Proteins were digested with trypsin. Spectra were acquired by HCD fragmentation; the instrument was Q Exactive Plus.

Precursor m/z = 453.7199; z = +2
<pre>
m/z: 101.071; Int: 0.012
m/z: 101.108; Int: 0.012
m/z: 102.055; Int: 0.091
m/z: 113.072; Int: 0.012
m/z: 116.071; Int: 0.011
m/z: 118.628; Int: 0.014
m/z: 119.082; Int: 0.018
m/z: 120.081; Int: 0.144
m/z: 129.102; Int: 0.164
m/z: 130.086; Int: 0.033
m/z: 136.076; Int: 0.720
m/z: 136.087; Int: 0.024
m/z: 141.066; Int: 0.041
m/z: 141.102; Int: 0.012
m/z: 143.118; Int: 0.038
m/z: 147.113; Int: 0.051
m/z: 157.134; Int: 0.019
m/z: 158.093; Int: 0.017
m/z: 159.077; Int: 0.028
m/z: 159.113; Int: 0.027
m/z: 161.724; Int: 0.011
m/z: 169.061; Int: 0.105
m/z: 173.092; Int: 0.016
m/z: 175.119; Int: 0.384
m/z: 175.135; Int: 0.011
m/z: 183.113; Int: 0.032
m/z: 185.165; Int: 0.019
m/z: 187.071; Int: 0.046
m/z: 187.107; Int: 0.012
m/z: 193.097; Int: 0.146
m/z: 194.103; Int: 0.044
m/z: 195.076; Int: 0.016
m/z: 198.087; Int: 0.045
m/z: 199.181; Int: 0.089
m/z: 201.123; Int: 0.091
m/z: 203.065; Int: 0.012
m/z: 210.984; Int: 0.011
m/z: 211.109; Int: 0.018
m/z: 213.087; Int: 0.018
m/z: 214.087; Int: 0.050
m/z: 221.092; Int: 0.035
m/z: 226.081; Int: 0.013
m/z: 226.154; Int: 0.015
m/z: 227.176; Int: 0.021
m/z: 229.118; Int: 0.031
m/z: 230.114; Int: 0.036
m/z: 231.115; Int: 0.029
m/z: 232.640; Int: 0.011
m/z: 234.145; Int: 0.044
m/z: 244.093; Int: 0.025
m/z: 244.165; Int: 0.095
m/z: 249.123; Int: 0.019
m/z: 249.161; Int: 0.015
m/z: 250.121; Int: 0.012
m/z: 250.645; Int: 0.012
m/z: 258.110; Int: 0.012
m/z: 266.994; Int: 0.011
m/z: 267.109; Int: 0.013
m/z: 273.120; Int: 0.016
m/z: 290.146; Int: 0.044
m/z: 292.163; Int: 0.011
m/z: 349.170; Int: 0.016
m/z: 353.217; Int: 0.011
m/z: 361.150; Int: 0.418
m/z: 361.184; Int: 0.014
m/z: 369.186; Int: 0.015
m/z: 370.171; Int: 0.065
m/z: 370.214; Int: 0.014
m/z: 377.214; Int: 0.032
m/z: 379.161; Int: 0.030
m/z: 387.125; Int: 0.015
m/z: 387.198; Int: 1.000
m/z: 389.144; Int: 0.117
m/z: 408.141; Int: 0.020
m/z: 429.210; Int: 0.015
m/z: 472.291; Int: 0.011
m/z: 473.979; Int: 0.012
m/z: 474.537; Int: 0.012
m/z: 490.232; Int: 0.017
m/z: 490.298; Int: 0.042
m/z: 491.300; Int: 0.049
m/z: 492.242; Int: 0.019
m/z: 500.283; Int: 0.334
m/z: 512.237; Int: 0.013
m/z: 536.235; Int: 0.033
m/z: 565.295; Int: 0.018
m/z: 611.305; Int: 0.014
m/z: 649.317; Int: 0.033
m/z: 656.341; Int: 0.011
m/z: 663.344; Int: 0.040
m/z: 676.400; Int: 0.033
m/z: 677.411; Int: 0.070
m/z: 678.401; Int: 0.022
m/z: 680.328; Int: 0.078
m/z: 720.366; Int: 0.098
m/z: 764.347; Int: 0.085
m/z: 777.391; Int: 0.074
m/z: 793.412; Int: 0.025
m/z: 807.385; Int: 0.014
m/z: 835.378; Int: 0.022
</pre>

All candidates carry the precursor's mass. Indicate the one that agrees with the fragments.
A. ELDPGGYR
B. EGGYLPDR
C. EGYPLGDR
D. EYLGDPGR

Option B. Series b and y, matched ions: 3 for A, 10 for B, 5 for C and 2 for D.

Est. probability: 99%
Annotation:
a1 102.055
imm Y 136.076
y1-NH3 158.093
a2 159.077
b2-H2O 169.061
y1 175.119
b2 187.071
GY-CO internal 193.097
GY-CO internal 13C 194.103
PD internal 213.087
GY internal 221.092
b3-H2O 226.081
b3 244.093
y4²⁺ 250.645
y2-NH3 273.120
y2 290.146
y3-H2O 369.186
y3-NH3 370.171
y3 387.198
b4-H2O 389.144
y4 500.283
y5 663.344
y6 720.366
y7 777.391